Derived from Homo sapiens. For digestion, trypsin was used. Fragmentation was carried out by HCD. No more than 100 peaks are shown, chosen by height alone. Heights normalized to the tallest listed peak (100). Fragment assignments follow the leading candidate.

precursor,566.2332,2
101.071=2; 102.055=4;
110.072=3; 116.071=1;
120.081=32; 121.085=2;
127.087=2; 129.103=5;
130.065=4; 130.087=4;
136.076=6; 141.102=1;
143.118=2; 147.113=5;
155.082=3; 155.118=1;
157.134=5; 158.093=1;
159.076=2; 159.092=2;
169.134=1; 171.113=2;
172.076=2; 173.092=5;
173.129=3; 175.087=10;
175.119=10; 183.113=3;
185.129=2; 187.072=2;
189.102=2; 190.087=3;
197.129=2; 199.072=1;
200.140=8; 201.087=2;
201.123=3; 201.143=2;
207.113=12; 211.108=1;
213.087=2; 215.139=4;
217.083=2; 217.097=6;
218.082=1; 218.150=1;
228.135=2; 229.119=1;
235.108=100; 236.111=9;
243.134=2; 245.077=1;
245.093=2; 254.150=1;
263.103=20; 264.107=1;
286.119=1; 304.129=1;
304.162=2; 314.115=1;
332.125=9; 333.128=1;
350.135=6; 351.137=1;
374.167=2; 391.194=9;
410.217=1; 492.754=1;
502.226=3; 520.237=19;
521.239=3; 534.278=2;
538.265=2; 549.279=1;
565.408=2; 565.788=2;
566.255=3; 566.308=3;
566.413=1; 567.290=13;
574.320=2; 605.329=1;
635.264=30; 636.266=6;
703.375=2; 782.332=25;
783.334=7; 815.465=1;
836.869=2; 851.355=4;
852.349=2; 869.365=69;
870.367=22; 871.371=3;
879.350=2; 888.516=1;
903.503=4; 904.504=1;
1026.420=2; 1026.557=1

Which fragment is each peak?
imm(E): 102.06
imm(F): 120.08
imm(F) 13C: 121.09
y1-NH3: 158.09
y1: 175.12
Q[Deamidated]S-H2O internal: 199.07
Q[Deamidated]S internal: 217.08
a2: 235.11
a2 13C: 236.11
DQ[Deamidated] internal: 245.08
b2-H2O: 245.09
b2: 263.10
b2 13C: 264.11
y2: 304.16
b3-H2O: 332.13
b3-H2O 13C: 333.13
b3: 350.14
b3 13C: 351.14
y3-NH3: 374.17
y3: 391.19
y4-H2O: 502.23
y4: 520.24
y4 13C: 521.24
y5: 635.26
y5 13C: 636.27
y6: 782.33
y6 13C: 783.33
y7-H2O: 851.36
y7: 869.37
y7 13C: 870.37
y7 13C2: 871.37

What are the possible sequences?
DFSFDQ[Deamidated]SER
Posterior probability: 0.99

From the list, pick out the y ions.
y1, y2, y3, y4, y5, y6 and y7.

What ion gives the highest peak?
That peak, m/z 235.108, is a2: the first 2 residues (DF), charge 1+, minus CO.